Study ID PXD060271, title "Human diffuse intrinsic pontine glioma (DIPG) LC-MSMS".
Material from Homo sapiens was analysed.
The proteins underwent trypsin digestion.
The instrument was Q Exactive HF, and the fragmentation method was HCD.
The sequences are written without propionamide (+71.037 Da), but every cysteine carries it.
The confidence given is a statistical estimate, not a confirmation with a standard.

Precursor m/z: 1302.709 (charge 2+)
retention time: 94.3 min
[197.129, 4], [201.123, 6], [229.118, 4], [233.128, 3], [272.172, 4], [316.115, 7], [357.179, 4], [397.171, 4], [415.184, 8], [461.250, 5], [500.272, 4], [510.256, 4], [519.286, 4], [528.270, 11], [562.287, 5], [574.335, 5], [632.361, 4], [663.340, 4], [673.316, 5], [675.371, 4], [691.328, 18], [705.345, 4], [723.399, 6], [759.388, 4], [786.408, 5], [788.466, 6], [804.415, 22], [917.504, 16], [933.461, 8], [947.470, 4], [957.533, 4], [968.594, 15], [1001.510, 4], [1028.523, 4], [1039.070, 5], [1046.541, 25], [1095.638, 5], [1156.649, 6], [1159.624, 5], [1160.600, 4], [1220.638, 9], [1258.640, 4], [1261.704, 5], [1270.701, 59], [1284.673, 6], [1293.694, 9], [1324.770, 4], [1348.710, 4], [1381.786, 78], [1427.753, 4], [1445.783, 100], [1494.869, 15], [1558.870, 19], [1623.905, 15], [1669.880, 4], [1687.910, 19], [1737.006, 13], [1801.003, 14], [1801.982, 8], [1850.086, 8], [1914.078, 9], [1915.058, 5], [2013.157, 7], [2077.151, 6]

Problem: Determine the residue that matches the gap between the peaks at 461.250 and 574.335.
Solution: The step is 113.085; leucine or isoleucine (L/I) has residue mass 113.084 and matches it.

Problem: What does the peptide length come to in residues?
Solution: It contains 23 residues.

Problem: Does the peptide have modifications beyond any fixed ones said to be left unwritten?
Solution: Modified: yes (oxidation on M15).

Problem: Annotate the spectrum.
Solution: 461.25: y4, 574.34: y5, 788.47: y7, 1220.64: y11, 1348.71: y12, 1445.78: y13, 723.40: y13++, 1558.87: y14, 1687.91: y15, 1801.00: y16, 1914.08: y17, 957.53: y17++, 2077.15: y18, 1039.07: y18++, 316.12: b3, 415.18: b4, 528.27: b5, 691.33: b6, 804.42: b7, 917.50: b8, 1046.54: b9, 1159.62: b10, 1381.79: y13-CH4SO, 1427.75: y13-H2O, 1494.87: y14-CH4SO, 1623.91: y15-CH4SO, 1669.88: y15-H2O, 1737.01: y16-CH4SO, 1850.09: y17-CH4SO, 2013.16: y18-CH4SO, 397.17: b4-H2O, 510.26: b5-H2O, 673.32: b6-H2O, 786.41: b7-H2O, 1028.52: b9-H2O, 500.27: a5, 663.34: a6, 1270.70: parent-CH4SO++, 1293.69: parent-H2O++, 201.12: internal VT, 519.29: internal YLLE

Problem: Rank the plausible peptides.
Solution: EDAVLYLLEIPKGEM(ox)VTILAQSR
Assignment confidence: very strong

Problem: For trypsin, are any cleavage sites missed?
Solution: Uncut after K12; total 1.

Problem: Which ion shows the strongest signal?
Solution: What appears at m/z 1445.783 is y13, namely the last 13 residues (PKGEMVTILAQSR), charge 1+.